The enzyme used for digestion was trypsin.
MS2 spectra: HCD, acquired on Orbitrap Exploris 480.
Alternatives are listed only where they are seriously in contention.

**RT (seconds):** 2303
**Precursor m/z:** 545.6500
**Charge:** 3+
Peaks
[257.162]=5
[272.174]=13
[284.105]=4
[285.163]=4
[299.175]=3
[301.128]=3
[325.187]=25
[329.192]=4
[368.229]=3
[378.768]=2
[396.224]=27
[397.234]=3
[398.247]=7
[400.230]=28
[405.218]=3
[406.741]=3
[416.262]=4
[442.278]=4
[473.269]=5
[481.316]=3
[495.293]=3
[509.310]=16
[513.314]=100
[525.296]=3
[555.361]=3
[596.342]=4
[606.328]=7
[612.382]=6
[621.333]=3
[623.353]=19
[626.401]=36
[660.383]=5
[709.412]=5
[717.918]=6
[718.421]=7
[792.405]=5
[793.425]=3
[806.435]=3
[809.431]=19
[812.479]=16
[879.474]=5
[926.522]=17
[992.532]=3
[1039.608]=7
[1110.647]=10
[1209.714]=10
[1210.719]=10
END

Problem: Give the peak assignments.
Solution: y2 +RP = 272.174, y3 +Q = 400.230, y4 +L = 513.314, y4++ = 257.162, y5 +L = 626.401, y6 +W = 812.479, y6++ = 406.741, y7 +N = 926.522, y8 +I = 1039.608, y9 +A = 1110.647, y10 +V = 1209.714, y12++ +PQ = 717.918, b6 = 596.342, b8-NH3 = 806.435, b9-NH3 = 992.532, int NW = 301.128, int VPQ = 325.187, int PQVA = 396.224, int PQVAI = 509.310, int PQVAIN = 623.353, y12++ 13C = 718.421, y10 13C = 1210.719

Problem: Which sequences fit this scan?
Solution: TVPQVAINWLLQRP
Confidence: 99%
Runners-up: -

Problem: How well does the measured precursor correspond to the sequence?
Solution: Calculated m/z 545.6507 implies an error of -1.4 ppm.